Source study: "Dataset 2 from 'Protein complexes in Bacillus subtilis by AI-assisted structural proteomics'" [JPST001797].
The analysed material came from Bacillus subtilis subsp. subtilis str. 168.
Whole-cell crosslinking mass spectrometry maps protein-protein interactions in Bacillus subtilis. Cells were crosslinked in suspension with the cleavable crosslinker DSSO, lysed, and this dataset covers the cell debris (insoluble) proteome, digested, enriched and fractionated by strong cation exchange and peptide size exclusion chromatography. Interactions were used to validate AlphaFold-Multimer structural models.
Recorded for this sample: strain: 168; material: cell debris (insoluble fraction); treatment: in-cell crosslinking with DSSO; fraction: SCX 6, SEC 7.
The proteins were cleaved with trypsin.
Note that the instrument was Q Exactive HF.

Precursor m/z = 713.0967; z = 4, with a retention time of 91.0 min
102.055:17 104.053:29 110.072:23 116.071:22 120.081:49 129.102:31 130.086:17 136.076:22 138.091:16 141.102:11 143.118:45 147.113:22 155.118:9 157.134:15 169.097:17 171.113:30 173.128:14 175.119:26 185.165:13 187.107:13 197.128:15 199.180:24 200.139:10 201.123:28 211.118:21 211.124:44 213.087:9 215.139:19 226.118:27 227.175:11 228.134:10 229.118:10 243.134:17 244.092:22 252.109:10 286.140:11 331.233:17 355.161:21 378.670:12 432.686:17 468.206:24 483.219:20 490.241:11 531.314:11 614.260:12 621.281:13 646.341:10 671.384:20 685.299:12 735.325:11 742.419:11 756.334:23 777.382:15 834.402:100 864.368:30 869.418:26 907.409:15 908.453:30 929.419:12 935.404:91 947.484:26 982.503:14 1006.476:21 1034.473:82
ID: RGEFMNEAVPAGEGAMAAILGMDAEALK
Confidence in the match: 90%
Alternatives: -
Elemental formula: C121H197N33O40S3; Calculated monoisotopic mass: 2848.3558 Da; Cleavages seen: 13 of 27; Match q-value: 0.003; Organism: Bacillus subtilis
Assigned peaks: y8 834.402; b8 935.404; b9 1034.473; immonium F 120.081; internal AV-CO 143.118; y1-H2O 129.102; y19++ 908.453; internal AV 171.113; b7 864.368; immonium M 104.053; internal PAG 226.118; y9 947.484; internal IL-CO 199.180; b8++ 468.206; internal NE 244.092; y1 147.113; internal PAGE 355.161; a9 1006.476; internal PAGEGA 483.219; b7++ 432.686; internal PA 169.097; immonium E 102.055; y1-NH3 130.086; y3 331.233; a8 907.409; internal VP 197.128; y7 777.382; b5 621.281; internal PA-CO 141.102; internal IL 227.175; b6 735.325; y5 531.314; b4 490.241; y6 646.341